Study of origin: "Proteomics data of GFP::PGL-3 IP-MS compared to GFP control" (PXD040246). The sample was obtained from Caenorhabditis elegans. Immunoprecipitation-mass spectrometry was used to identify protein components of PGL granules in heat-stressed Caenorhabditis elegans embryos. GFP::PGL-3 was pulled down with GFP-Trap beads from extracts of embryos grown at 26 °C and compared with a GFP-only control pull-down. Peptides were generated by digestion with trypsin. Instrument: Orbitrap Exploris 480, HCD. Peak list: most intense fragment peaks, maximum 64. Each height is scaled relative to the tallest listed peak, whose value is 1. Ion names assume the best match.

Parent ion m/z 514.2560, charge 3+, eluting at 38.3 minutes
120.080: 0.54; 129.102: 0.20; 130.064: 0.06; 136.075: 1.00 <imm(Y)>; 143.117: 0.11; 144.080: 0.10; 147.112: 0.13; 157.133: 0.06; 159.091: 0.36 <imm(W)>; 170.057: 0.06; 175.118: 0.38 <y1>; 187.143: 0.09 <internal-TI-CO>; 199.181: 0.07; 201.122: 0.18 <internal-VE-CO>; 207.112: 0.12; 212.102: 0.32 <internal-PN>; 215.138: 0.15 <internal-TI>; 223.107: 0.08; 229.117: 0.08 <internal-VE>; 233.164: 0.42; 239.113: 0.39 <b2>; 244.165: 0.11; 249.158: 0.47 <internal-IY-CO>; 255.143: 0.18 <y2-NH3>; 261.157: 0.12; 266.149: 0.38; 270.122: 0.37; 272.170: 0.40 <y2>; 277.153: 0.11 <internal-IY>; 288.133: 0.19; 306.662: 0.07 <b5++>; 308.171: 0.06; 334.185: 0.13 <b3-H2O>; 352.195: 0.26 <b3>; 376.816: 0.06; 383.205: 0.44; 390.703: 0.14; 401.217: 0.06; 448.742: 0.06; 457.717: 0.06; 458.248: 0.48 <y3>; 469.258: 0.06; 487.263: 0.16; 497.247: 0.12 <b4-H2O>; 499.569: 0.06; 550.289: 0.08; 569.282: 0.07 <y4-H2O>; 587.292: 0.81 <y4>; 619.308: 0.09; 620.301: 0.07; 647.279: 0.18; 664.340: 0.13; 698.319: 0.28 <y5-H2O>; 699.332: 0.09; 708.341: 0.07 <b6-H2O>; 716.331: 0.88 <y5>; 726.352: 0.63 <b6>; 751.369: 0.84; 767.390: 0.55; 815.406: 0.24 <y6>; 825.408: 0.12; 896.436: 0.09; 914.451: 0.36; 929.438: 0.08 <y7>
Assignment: HTIYPNVEEWPR - very high, 99%
Modifications: none; Mass error: -0.6 ppm; Bonds covered: 9 of 11; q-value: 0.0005; From protein: DNA-directed RNA polymerase RpoA/D/Rpb3-type domain-containing protein (rpb-3, Q93338); Position in protein: 200-211; Protein's organism: Caenorhabditis elegans; Observed mass: 1539.746 Da; Order not fixed by the main ion series: H1-T2, Y4-P5